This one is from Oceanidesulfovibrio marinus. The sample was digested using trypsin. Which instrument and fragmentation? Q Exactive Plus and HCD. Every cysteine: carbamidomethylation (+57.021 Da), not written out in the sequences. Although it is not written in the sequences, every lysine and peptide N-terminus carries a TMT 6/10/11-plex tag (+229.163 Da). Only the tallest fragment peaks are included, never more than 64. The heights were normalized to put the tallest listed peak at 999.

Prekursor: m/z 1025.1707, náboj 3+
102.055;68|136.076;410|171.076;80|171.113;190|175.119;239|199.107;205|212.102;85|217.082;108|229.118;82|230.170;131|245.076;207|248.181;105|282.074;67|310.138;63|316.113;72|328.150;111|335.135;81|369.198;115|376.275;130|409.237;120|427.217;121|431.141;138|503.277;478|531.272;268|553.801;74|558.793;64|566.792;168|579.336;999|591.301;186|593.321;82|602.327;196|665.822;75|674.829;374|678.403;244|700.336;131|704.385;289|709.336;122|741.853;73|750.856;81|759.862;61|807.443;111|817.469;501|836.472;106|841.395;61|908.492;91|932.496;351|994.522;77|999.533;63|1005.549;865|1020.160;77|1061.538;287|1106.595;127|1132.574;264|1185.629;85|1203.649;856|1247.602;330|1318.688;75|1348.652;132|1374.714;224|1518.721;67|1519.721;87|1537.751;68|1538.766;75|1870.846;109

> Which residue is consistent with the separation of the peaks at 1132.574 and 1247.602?
Gap: 115.028 | Match: asparagine (N) with deamidation | Residue mass: 115.027

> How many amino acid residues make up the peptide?
Residues: 26.

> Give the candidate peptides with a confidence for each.
TMELLDEAN(+0.98)TSTYGNPTPTEVPLGHR
Confidence: 0.99

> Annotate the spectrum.
y5 (579.336); y9 (1005.549); y11 (1203.649); b5 (817.469); y9++ (503.277); imm(Y) (136.076); b6 (932.496); b9 (1247.602); b4 (704.385); b7 (1061.538); b8 (1132.574); y6 (678.403); y1 (175.119); y13 (1374.714); int(DE) (245.076); int(PT) (199.107); y11++ (602.327); int(LG) (171.113); b3 (591.301); int(DEAN(+0.98)) (431.141); b10 (1348.652); tag ion (230.170); y10 (1106.595); int(PTEV) (427.217); y3 (369.198); int(PTE) (328.150); y7 (807.443); b15 (1870.846); int(N(+0.98)T) (217.082); y8 (908.492); b12-H2O isotope (1519.721); y11-H2O (1185.629); int(NP) (212.102); int(LD) (229.118); y11-H2O++ (593.321); int(YGN) (335.135); y10++ (553.801); int(DEA) (316.113); imm(E) (102.055); b12-H2O (1518.721); int(PTE-H2O) (310.138)

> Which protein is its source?
Hydroxylamine reductase (priS, A0ABX6NGL5), residues 209 to 234 (shared; other genes: 1).